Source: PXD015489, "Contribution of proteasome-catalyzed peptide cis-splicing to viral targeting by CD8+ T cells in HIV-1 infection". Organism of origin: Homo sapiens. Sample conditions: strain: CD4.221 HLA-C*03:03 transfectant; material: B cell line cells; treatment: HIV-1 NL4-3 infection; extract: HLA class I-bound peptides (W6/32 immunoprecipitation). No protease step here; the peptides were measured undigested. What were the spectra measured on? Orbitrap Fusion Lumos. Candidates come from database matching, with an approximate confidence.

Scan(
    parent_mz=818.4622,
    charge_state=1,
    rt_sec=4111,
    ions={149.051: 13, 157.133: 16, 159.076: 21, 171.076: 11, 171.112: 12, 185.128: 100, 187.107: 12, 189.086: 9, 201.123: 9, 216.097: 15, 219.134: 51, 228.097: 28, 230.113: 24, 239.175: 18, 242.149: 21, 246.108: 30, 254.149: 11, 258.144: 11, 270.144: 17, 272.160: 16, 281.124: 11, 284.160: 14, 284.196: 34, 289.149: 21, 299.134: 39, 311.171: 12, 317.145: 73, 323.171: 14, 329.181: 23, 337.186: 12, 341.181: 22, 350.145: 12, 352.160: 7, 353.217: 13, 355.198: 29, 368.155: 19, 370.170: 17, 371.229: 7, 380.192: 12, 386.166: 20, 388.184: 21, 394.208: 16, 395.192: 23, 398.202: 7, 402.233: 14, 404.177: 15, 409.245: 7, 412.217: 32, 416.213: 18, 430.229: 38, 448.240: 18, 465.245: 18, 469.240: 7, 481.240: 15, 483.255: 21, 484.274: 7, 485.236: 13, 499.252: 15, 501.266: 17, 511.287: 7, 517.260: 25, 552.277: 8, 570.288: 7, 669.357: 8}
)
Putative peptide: IAVSTGASL - 95%
Modifications: none | Cleavages seen: 4 of 8 | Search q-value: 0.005 | Observed mass: 817.455 Da
Identified fragments: 157.13 -> a2; 185.13 -> b2; 201.12 -> y2-H2O; 216.10 -> int(GAS); 219.13 -> y2; 228.10 -> int(STG-H2O); 230.11 -> int(TGA); 246.11 -> int(STG); 258.14 -> int(AVS); 272.16 -> y3-H2O; 284.20 -> b3; 317.15 -> int(STGA); 329.18 -> y4-H2O; 353.22 -> b4-H2O; 371.23 -> b4; 430.23 -> y5-H2O; 448.24 -> y5; 511.29 -> b6-H2O; 517.26 -> y6-H2O; 669.36 -> b8-H2O